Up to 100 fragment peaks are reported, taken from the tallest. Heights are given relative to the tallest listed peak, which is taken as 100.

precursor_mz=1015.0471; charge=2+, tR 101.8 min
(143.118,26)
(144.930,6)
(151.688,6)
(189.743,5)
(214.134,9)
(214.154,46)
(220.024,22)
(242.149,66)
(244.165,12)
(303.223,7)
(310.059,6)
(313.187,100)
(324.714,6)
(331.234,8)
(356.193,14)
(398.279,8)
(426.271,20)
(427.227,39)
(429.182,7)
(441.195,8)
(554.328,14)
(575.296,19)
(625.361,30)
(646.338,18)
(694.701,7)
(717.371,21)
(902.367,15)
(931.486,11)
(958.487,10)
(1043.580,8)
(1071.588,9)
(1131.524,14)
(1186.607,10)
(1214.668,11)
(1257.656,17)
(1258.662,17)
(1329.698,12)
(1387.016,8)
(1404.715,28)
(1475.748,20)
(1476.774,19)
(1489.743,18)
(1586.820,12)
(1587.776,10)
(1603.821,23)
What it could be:
  [+57.0215]-IAALQAFADQLIAAGHYAK (favoured, 70%)
Peak identities:
313.187: b3
242.149: b2
214.154: a2
625.361: b6
1404.715: y13
143.118: a1
1603.821: y15
717.371: y7
426.271: b4
1475.748: y14
575.296: y5
646.338: y6
1258.662: y12 iso1
1257.656: y12
554.328: b5
1586.820: y15-NH3
1186.607: y11
958.487: b9
1071.588: y10
398.279: a4

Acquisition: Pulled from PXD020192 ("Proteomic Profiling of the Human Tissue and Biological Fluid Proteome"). Organism of origin: Homo sapiens. Proteins were digested with trypsin. The instrument was Q Exactive HF, and the fragmentation method was HCD.